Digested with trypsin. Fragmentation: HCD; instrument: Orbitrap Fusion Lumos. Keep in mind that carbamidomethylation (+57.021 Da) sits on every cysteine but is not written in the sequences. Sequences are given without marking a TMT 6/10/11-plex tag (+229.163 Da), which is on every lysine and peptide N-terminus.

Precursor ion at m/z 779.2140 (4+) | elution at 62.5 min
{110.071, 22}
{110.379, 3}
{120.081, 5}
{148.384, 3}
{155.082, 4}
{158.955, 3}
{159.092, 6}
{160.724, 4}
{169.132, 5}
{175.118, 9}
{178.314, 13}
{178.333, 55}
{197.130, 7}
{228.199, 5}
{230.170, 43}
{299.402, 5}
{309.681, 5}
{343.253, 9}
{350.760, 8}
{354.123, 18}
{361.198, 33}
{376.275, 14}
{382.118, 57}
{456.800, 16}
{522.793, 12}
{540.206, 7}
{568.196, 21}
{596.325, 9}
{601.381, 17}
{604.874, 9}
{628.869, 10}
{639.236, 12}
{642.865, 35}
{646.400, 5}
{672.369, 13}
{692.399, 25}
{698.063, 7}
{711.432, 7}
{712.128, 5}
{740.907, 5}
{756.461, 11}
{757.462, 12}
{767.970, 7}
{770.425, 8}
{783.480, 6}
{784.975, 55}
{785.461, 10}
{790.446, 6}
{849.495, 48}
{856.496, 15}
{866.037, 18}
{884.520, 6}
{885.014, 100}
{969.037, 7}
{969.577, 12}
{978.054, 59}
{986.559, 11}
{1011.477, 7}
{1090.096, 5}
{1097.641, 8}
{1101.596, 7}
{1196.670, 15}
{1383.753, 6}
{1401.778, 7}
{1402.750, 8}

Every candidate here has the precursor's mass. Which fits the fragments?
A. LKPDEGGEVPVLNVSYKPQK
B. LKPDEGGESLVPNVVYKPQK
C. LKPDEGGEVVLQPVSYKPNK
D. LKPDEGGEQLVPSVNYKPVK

LKPDEGGEVPVLNVSYKPQK, candidate A.

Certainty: confident, 99%
Fragment matches: y1 = 376.275; y3 = 601.381; y6^2 = 604.874; y8^2 = 711.432; y9^2 = 767.970; y11^2 = 866.037; b1 = 343.253; b2^2 = 350.760; b4^2 = 456.800; b8^2 = 642.865; b9^2 = 692.399; cleaved tag = 230.170